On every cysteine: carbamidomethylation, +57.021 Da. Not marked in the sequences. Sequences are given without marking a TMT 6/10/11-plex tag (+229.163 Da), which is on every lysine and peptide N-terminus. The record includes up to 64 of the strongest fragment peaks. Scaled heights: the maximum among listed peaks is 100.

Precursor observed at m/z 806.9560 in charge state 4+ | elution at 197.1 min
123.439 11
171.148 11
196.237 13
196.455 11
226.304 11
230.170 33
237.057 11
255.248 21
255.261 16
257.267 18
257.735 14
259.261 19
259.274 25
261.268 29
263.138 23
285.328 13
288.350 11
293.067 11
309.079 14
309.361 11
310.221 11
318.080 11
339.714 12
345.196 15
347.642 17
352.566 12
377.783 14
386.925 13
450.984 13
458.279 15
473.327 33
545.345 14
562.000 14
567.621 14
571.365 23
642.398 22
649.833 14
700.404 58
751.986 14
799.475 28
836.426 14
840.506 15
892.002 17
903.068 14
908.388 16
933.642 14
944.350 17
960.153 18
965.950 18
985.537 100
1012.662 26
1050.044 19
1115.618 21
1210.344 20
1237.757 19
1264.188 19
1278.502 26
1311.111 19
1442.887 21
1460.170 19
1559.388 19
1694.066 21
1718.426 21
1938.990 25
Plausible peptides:
* DLLEVADVLNMAVDNVPKEEVPK	90%
Calculated monoisotopic mass: 3223.7983 Da
Error: -1.0 ppm
Bonds covered: 7 of 22
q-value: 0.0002
Source protein: GrpE protein homolog (MGAL_10B018564, A0A8B6D5P6)
Species: Mytilus galloprovincialis
Precursor neutral mass: 3223.795 Da
Order not shown by the fragments: A6-D7, V8-V21, P22-K23
Ions assigned:
whole tag 230.170
b1+ 345.196
b2+ 458.279
y2+ 473.327
b3+ 571.365
b4+ 700.404
b5+ 799.475
b7+ 985.537

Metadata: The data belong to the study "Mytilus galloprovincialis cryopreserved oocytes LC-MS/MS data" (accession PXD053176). Material from Mytilus galloprovincialis was analysed. The proteins were cleaved with trypsin. Spectra from LTQ Orbitrap Elite.